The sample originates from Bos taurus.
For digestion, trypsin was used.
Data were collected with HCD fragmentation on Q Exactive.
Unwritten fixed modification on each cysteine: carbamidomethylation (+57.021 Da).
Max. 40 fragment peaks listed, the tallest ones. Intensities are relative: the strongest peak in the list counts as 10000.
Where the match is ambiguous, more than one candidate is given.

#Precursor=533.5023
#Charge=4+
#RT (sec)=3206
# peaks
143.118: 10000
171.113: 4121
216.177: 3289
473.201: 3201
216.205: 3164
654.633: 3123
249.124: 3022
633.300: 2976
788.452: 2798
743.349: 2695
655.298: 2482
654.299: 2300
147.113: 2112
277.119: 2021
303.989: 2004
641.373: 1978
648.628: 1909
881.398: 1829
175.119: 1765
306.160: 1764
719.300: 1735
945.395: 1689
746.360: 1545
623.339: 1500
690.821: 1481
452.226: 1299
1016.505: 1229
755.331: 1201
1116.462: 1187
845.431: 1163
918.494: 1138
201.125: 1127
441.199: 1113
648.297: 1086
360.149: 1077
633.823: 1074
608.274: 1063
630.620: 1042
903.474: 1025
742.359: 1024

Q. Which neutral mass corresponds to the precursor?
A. From (m/z − 1.00728) × 4 we get 2129.980 Da.

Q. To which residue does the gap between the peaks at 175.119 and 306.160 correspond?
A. The observed gap, 131.041, agrees with the residue mass of methionine (M), 131.040.

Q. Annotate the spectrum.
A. a2 143.118; b2 171.113; y1 175.119; y2 306.160; y5^2+ 360.149; y7-64^2+ 441.199; y7^2+ 473.201; y10^2+ 608.274; y16^3+ 630.620; b13-17^2+ 633.823; y17^3+ 654.299; y17^3+ isotope 654.633; y5-64 655.298; y5 719.300; y12^2+ 755.331; y7-64 881.398; y7 945.395; y9 1116.462

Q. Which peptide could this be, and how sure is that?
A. AVAAAHTFFVGNPEHM[Oxidation]EMR (prob. 0.90); or AVAAAHTFFVGNPEHMEM[Oxidation]R (prob. 0.10)
Localization is not certain.

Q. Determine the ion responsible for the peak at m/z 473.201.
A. The annotation at m/z 473.201 is y7^2+, which stands for the last 7 residues (PEHMEMR), charge 2+.

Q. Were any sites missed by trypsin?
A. No site was missed.

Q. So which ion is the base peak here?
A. m/z 143.118: a2, the first 2 residues (AV), charge 1+, minus CO.

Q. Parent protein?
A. procollagen-proline 3-dioxygenase (P3H1, A4FUY3), residues 162 to 180.